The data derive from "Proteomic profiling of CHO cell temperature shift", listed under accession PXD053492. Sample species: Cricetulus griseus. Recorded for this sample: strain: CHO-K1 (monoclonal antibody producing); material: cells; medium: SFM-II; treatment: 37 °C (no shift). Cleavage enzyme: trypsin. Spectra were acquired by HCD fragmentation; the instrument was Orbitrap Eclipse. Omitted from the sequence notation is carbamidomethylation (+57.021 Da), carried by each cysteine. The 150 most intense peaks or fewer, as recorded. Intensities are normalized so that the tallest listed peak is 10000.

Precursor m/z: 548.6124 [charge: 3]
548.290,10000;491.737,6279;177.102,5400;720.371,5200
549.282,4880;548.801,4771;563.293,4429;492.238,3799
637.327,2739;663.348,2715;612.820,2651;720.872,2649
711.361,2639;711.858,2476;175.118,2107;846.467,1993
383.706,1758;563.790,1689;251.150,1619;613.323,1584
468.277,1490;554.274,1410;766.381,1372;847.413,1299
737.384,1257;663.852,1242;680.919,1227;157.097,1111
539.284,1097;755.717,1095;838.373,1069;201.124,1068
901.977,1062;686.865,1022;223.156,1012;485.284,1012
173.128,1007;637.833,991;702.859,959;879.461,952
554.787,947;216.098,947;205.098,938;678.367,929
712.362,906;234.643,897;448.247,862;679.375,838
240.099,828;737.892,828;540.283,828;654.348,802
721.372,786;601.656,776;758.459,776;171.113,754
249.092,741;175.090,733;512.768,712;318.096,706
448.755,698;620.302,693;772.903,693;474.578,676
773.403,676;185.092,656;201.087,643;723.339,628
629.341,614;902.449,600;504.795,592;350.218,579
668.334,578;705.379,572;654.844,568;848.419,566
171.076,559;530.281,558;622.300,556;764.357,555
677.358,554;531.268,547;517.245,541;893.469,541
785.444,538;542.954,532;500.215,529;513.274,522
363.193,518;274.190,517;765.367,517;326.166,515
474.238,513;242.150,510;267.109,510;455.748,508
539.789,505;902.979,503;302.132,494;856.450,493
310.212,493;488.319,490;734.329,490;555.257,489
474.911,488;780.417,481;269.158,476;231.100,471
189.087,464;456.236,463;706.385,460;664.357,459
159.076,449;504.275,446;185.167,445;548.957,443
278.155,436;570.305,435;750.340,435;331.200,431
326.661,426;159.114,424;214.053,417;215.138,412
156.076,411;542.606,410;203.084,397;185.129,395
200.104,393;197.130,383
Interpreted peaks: 177.102 (a2), 720.371 (y13(2+)), 563.293 (y10(2+)), 637.327 (y5-NH3), 663.348 (y12(2+)), 612.820 (y11(2+)), 720.872 (y13(2+) iso1), 711.361 (y6), 175.118 (y1), 563.790 (y10(2+) iso1), 613.323 (y11(2+) iso1), 468.277 (y3), 663.852 (y12(2+) iso1), 554.787 (y10-NH3(2+)), 205.098 (b2), 712.362 (y6 iso1), 234.643 (y3(2+)), 448.247 (y8(2+)), 654.348 (y5), 721.372 (y13(2+) iso2), 512.768 (y9(2+)), 620.302 (b6), 513.274 (y9(2+) iso1), 242.150 (internal AIG), 302.132 (internal TEA), 664.357 (y12(2+) iso2), 542.606 (precursor-H2O(3+))
Assignment: GFNTVTEAIGADHRR [99%]
Chemical formula: C69H110N24O23; Monoisotopic mass: 1642.8176 Da; Precursor error: -1.3 ppm; Share of listed intensity explained: 32%; Backbone bonds with an ion: 10 of 14; Protein: Dihydroorotate dehydrogenase (quinone), mitochondrial (Dhodh, G3HAH3); Location: 381-395; Observed mass: 1642.815 Da